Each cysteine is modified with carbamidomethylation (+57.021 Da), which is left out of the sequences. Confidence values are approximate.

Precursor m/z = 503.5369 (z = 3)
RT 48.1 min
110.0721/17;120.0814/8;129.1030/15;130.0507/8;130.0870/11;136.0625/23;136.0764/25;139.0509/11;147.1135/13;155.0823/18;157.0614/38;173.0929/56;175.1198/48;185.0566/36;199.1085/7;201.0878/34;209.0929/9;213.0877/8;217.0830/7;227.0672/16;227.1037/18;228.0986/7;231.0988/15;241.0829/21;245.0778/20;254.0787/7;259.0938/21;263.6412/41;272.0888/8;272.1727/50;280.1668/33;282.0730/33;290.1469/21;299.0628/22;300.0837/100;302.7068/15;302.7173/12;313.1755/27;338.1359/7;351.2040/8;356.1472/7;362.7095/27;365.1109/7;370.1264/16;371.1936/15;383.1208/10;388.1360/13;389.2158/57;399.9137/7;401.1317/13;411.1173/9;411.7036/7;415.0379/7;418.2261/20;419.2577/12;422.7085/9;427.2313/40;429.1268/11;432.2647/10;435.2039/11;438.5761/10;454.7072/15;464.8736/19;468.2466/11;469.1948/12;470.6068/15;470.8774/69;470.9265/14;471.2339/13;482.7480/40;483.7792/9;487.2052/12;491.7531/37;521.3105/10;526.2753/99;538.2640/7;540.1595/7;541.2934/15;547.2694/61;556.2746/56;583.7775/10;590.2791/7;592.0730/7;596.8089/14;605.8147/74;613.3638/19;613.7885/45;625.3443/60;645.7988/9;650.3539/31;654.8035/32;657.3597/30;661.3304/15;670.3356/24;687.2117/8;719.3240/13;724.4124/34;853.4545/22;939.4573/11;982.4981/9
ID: S[Phospho]DDEEEVVHVDR
Reliability: secure, 99%
Alternative assignments: none close
Calculated monoisotopic mass: 1507.5828 Da | Intensity explained: 51% | Bonds covered: 10 of 11 | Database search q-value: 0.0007 | Taxon: Homo sapiens | Observed mass: 1507.589 Da | Order not fixed by the main ion series: S1-D2
Explained peaks:
300.0837	b3-H3PO4
526.2753	y4
470.8774	prec-H3PO4 3+
547.2694	y9-H2O 2+
625.3443	y5
389.2158	y3
556.2746	y9 2+
175.1198	y1
613.7885	y10 2+
263.6412	y4 2+
427.2313	y7 2+
482.7480	y8-H2O 2+
491.7531	y8 2+
185.0566	b2-H3PO4
724.4124	y6
313.1755	y5 2+
362.7095	y6 2+
853.4545	y7
259.0938	int. EE
241.0829	int. EE-H2O
290.1469	y2
245.0778	int. DE
418.2261	y7-H2O 2+
110.0721	Imm-H
227.0672	int. DE-H2O
370.1264	int. EEE-H2O
231.0988	int. EE-CO
388.1360	int. EEE
487.2052	int. EEEV
429.1268	b4-H3PO4
982.4981	y8
687.2117	b6-H3PO4
217.0830	int. DE-CO

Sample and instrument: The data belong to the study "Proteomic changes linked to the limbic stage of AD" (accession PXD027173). The biological material was derived from Homo sapiens. Recorded for this sample: material: brain tissue, perirhinal cortex; clinical group: Alzheimer's disease (Braak stage III-IV); extract: Fe(III)-IMAC phosphopeptide enrichment. Digestion of the proteins employed trypsin. Instrument: Q Exactive HF, HCD.